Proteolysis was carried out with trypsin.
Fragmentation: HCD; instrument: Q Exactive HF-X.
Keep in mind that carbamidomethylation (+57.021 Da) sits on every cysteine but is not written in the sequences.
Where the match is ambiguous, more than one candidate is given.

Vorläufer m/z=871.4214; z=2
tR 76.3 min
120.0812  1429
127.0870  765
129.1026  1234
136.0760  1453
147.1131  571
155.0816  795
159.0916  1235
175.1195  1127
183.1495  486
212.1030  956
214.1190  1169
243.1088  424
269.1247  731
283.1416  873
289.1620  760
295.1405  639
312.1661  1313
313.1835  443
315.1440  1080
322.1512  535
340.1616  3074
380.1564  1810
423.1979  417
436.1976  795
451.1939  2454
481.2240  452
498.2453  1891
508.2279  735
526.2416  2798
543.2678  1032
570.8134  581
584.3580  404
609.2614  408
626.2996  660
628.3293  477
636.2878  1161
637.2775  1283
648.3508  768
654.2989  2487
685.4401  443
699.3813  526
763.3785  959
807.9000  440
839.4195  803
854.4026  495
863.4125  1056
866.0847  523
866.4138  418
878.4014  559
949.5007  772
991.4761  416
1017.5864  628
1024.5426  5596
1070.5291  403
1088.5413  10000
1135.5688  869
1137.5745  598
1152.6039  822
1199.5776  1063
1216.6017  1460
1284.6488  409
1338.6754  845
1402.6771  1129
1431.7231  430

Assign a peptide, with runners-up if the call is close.
GPGGAWQPLDDVIM(+15.99)GGR
Posterior probability: 0.99

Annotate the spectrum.
127.09 → a2
155.08 → b2
159.09 → immonium W
175.12 → y1
212.10 → b3
269.12 → b4
283.14 → int(PGGA)
289.16 → y3
312.17 → a5
315.14 → int(WQ)
322.15 → b5-H2O
340.16 → b5
436.20 → y4
498.25 → a6
508.23 → b6-H2O
526.24 → b6
636.29 → b7-H2O
637.28 → b7-NH3
648.35 → y6
654.30 → b7
699.38 → y7-CH4SO
763.38 → y7
839.42 → p-CH4SO++
878.40 → y8
1024.54 → y10-CH4SO
1070.53 → y10-H2O
1088.54 → y10
1152.60 → y11-CH4SO
1199.58 → y11-NH3
1216.60 → y11
1338.68 → y12-CH4SO
1402.68 → y12

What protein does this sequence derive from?
NADH:ubiquinone oxidoreductase complex I (Esi_0013_0187, D8LEE1), residues 230 to 246.

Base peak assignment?
Peak m/z 1088.5413 -> y10: the last 10 residues (PLDDVIMGGR), charge 1+.

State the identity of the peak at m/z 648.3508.
The signal at m/z 648.3508 is annotated y6: the last 6 residues (VIMGGR), charge 1+.